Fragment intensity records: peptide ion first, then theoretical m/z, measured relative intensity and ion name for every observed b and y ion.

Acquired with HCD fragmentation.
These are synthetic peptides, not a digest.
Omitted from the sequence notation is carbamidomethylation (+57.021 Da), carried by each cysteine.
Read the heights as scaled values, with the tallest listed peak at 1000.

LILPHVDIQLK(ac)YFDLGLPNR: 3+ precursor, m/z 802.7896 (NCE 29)
175.119 / 90 [y1]
227.175 / 190 [b2]
289.162 / 20 [y2]
340.259 / 30 [b3]
386.215 / 1000 [y3]
499.299 / 240 [y4]
515.308 / 60 [b9++]
547.785 / 10 [y9++]
556.320 / 940 [y5]
574.371 / 20 [b5]
632.838 / 40 [y10++]
656.903 / 180 [b11++]
669.404 / 560 [y6]
673.440 / 80 [b6]
689.380 / 10 [y11++]
738.435 / 60 [b12++]
784.431 / 660 [y7]
788.466 / 90 [b7]
869.482 / 40 [b14++]
901.551 / 160 [b8]
931.500 / 770 [y8]
954.535 / 20 [b16++]
985.528 / 20 [y16++]
1029.609 / 340 [b9]
1034.055 / 50 [y17++]
1090.597 / 30 [y18++]
1094.563 / 820 [y9]
1142.693 / 330 [b10]
1264.668 / 140 [y10]
1312.799 / 230 [b11]
1377.753 / 60 [y11]
1475.862 / 50 [b12]

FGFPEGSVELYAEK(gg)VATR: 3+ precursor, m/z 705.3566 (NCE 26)
175.119 / 30 [y1]
205.097 / 110 [b2]
276.167 / 50 [y2]
344.709 / 30 [y5++]
347.204 / 60 [y3]
352.166 / 110 [b3]
409.230 / 10 [y6++]
444.749 / 30 [y7++]
446.272 / 60 [y4]
526.280 / 40 [y8++]
578.261 / 10 [b5]
582.822 / 10 [y9++]
688.410 / 50 [y5]
768.904 / 50 [y13++]
817.453 / 80 [y6]
833.426 / 60 [y14++]
881.952 / 1000 [y15++]
888.490 / 120 [y7]
955.486 / 40 [y16++]
983.997 / 50 [y17++]
1051.553 / 70 [y8]
1063.510 / 40 [b10]
1164.637 / 30 [y9]
1293.680 / 20 [y10]

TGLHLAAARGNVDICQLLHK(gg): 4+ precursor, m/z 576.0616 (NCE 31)
159.076 / 20 [b2]
261.156 / 60 [y1]
398.215 / 90 [y2]
409.219 / 60 [b4]
426.230 / 80 [b13+++]
446.262 / 10 [b9++]
456.740 / 30 [y6++]
463.925 / 10 [b14+++]
511.299 / 80 [y3]
517.268 / 20 [b15+++]
522.303 / 60 [b5]
531.794 / 60 [b11++]
570.302 / 20 [y14+++]
581.328 / 120 [b12++]
593.341 / 30 [b6]
624.383 / 100 [y4]
638.841 / 1000 [b13++]
664.378 / 20 [b7]
677.351 / 50 [y10++]
681.030 / 30 [b19+++]
695.383 / 380 [b14++]
735.415 / 70 [b8]
752.441 / 70 [y5]
775.399 / 90 [b15++]
783.912 / 20 [y12++]
839.428 / 100 [b16++]
890.468 / 50 [y15++]
895.970 / 30 [b17++]
912.472 / 50 [y6]
1276.676 / 20 [b13]

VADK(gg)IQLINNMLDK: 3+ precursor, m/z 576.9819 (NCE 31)
147.113 / 70 [y1]
171.113 / 230 [b2]
262.140 / 130 [y2]
286.140 / 40 [b3]
321.184 / 60 [b5++]
367.679 / 20 [y6++]
375.224 / 130 [y3]
385.214 / 140 [b6++]
424.221 / 50 [y7++]
441.756 / 80 [b7++]
506.264 / 100 [y4]
528.278 / 100 [b4]
544.792 / 10 [y9++]
612.341 / 20 [b10++]
620.307 / 170 [y5]
641.362 / 220 [b5]
722.403 / 50 [y11++]
734.350 / 1000 [y6]
769.420 / 300 [b6]
779.917 / 110 [y12++]
815.435 / 110 [y13++]
847.434 / 550 [y7]
882.504 / 300 [b7]
960.518 / 360 [y8]
995.588 / 20 [b8]
1088.577 / 150 [y9]
1201.661 / 60 [y10]

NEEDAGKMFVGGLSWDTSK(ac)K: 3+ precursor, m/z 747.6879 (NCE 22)
147.113 / 70 [y1]
244.093 / 280 [b2]
373.135 / 110 [b3]
404.250 / 60 [y3]
447.222 / 200 [y7++]
503.764 / 50 [y8++]
505.298 / 130 [y4]
511.716 / 50 [b9++]
532.275 / 110 [y9++]
559.199 / 50 [b5]
560.785 / 210 [y10++]
610.320 / 140 [y11++]
618.272 / 270 [b12++]
620.325 / 420 [y5]
674.814 / 270 [b13++]
718.330 / 250 [b14++]
806.404 / 520 [y6]
841.932 / 50 [y15++]
877.451 / 170 [y16++]
893.436 / 800 [y7]
934.964 / 460 [y17++]
999.485 / 1000 [y18++]
1006.520 / 140 [y8]
1022.425 / 170 [b9]
1047.975 / 60 [b19++]
1063.542 / 140 [y9]
1120.563 / 480 [y10]
1219.632 / 50 [y11]
1235.536 / 160 [b12]
1348.620 / 60 [b13]

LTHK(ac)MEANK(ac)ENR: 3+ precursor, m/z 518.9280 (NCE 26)
175.119 / 110 [y1]
215.139 / 50 [b2]
261.655 / 40 [b4++]
294.659 / 230 [y4++]
327.176 / 50 [b5++]
351.680 / 280 [y5++]
387.199 / 130 [y6++]
391.697 / 310 [b6++]
418.204 / 1000 [y3]
427.215 / 220 [b7++]
484.237 / 100 [b8++]
522.303 / 260 [b4]
569.290 / 320 [b9++]
588.310 / 760 [y4]
602.293 / 40 [y9++]
633.811 / 10 [b10++]
653.344 / 230 [b5]
670.822 / 70 [y10++]
702.353 / 750 [y5]
721.346 / 90 [y11++]
773.390 / 320 [y6]
782.387 / 380 [b6]
853.424 / 270 [b7]
902.433 / 90 [y7]
967.467 / 210 [b8]
1137.572 / 20 [b9]

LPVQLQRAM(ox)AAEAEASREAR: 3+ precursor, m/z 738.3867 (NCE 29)
175.119 / 286 [y1]
246.156 / 1000 [y2]
345.188 / 286 [y6++]
445.228 / 428 [y8++]
984.502 / 286 [b18++]

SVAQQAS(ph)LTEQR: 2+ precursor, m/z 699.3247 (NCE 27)
175.119 / 740 [y1]
187.108 / 840 [b2]
258.145 / 420 [b3]
303.178 / 300 [y2]
386.203 / 570 [b4]
432.220 / 330 [y3]
506.727 / 340 [y8++]
514.262 / 370 [b5]
533.268 / 1000 [y4]
570.756 / 850 [y9++]
606.274 / 650 [y10++]
813.350 / 900 [y6]
884.387 / 620 [y7]
1012.446 / 320 [y8]
1211.542 / 410 [y10]

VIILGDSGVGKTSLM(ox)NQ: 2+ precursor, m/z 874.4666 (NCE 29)
147.076 / 90 [y1]
213.160 / 1000 [b2]
261.119 / 220 [y2]
326.244 / 750 [b3]
408.155 / 130 [y3]
439.328 / 80 [b4]
496.349 / 30 [b5]
521.239 / 30 [y4]
608.271 / 20 [y5]
611.376 / 30 [b6]
614.351 / 20 [b13++]
698.408 / 20 [b7]
709.319 / 40 [y6]
711.848 / 30 [y14++]
755.430 / 50 [b8]
768.390 / 20 [y15++]
801.432 / 20 [b16++]
837.413 / 40 [y7]
854.498 / 40 [b9]
894.435 / 240 [y8]
911.520 / 10 [b10]
993.503 / 50 [y9]
1050.525 / 110 [y10]
1137.557 / 100 [y11]
1140.662 / 30 [b12]
1227.694 / 20 [b13]
1252.584 / 60 [y12]
1309.605 / 260 [y13]
1340.778 / 20 [b14]
1422.689 / 110 [y14]
1487.814 / 20 [b15]
1535.773 / 40 [y15]

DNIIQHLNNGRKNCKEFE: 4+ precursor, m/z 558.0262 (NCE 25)
148.060 / 180 [y1]
230.077 / 410 [b2]
295.129 / 20 [y2]
343.161 / 100 [b3]
456.245 / 20 [b4]
549.267 / 310 [y13+++]
584.282 / 30 [y9++]
591.953 / 250 [y14+++]
629.648 / 1000 [y15+++]
667.343 / 750 [y16+++]
698.325 / 60 [y11++]
705.357 / 30 [y17+++]
754.867 / 40 [y12++]
823.397 / 80 [y13++]
887.426 / 30 [y14++]

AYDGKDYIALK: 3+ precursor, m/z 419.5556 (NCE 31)
147.113 / 920 [y1]
235.108 / 170 [b2]
260.197 / 420 [y2]
331.234 / 500 [y3]
350.135 / 30 [b3]
425.755 / 150 [y7++]
444.318 / 160 [y4]
454.266 / 710 [y8++]
511.779 / 1000 [y9++]
535.251 / 20 [b5]
593.311 / 300 [y10++]
607.381 / 190 [y5]
650.278 / 100 [b6]
722.408 / 540 [y6]
813.341 / 90 [b7]
850.503 / 40 [y7]
907.525 / 110 [y8]
926.425 / 60 [b8]
1022.552 / 40 [y9]